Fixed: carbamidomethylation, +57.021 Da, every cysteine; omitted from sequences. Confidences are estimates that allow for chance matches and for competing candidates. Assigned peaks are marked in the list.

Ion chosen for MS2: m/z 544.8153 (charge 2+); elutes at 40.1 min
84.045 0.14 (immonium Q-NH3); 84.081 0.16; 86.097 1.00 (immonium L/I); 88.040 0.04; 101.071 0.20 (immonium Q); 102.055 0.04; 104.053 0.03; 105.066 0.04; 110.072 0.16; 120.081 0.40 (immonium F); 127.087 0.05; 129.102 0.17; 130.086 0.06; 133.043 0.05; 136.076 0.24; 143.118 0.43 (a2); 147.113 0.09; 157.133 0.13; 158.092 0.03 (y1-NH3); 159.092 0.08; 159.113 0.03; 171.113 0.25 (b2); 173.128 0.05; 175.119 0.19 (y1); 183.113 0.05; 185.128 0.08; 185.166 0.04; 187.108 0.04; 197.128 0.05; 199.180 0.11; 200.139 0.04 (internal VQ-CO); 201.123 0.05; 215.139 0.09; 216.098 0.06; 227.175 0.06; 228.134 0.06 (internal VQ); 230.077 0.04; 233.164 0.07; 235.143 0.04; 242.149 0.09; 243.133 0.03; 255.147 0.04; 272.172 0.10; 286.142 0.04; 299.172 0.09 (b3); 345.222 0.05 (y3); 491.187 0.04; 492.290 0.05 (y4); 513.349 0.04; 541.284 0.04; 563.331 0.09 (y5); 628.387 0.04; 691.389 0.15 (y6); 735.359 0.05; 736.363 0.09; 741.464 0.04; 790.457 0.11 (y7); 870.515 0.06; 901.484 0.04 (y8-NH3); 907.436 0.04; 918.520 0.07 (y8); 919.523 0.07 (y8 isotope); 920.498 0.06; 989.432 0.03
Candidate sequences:
* AVQVQAFGIR 99%
Modifications: none
Precursor error: +2.0 ppm
Share of listed intensity explained: 53%
Cleavages seen: 7 of 9
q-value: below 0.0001
Residues the ladder does not order: A1-V2, G8-I9

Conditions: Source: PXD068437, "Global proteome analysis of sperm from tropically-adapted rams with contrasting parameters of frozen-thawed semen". The sample was prepared from Ovis aries. Label-free shotgun proteomics of sperm from tropically adapted hair rams classified as high or low semen freezability based on the loss of post-thaw motility. Each ram contributed two pooled sperm samples, from odd- and even-numbered collection days, each run in technical duplicate. The aim was to find proteins linked to sperm cryotolerance. Sample conditions: strain: hair sheep. Peptides were generated by digestion with trypsin. The spectra were recorded on Q Exactive Plus.